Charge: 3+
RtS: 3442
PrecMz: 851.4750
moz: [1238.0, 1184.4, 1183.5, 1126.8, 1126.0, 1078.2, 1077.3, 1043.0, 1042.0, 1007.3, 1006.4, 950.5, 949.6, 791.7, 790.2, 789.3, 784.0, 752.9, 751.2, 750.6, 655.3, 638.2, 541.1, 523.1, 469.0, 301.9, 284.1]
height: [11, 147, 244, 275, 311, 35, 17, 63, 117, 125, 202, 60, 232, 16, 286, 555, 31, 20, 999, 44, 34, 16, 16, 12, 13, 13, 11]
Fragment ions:
949.6,y(19)(2+)
1006.4,y(20)(2+) +N
1042.0,y(21)(2+) +A
1126.0,y(23)(2+) +PA
751.2,y(23)(3+)
1183.5,y(24)(2+) +D
789.3,y(24)(3+)
541.1,b(6)
655.3,b(7) +N
Putative peptide: SVDPAANPYLALAALLAAGLDGVKNK
Estimated probability: 0.60
Observed mass: 2551.403 Da

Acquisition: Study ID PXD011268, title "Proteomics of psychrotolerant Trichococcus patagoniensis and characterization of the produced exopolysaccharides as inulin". In terms of species, the sample is from Trichococcus patagoniensis. Digest: trypsin. Instrument: LTQ Orbitrap (fragmentation by CID). Expect fragment mass errors of up to 0.5 m/z.